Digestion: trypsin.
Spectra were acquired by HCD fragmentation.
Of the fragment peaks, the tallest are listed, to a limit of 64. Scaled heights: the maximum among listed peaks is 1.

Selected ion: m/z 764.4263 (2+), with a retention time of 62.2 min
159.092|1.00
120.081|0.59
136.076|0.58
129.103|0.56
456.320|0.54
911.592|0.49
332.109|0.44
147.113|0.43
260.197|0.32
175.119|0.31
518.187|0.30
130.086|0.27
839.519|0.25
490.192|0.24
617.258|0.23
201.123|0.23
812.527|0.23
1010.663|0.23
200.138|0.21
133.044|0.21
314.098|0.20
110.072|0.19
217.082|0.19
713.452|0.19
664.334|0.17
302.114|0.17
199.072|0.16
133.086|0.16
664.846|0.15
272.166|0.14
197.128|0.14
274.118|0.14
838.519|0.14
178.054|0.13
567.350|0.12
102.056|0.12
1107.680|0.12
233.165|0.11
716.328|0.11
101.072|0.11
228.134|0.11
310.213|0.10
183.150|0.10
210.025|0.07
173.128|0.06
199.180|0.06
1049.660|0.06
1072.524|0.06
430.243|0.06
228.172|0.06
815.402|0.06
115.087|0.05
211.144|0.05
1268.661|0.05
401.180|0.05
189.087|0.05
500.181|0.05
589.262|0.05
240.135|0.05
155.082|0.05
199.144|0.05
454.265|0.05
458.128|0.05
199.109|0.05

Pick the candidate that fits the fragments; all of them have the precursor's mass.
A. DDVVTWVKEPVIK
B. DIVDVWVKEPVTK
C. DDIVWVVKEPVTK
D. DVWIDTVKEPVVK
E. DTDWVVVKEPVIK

Answer: E (DTDWVVVKEPVIK). b and y ions matched: 9 for A, 1 for B, 1 for C, 2 for D and 15 for E.

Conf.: very strong, 99%
Fragment matches:
102.06 imm E
129.10 y_1-H2O
130.09 y_1-NH3
147.11 y_1
159.09 imm W
189.09 a_2
197.13 PV internal
199.07 b_2-H2O
199.14 VV internal
217.08 b_2
228.17 VK internal
260.20 y_2
274.12 DW-CO internal
302.11 DW internal
310.21 PVI internal
314.10 b_3-H2O
332.11 b_3
401.18 DWV internal
454.27 VKEP internal
456.32 y_4
490.19 a_4
500.18 b_4-H2O
518.19 b_4
567.35 y_5-H2O
589.26 a_5
617.26 b_5
713.45 y_6
716.33 b_6
812.53 y_7
815.40 b_7
911.59 y_8
1010.66 y_9
1072.52 b_9
1268.66 b_11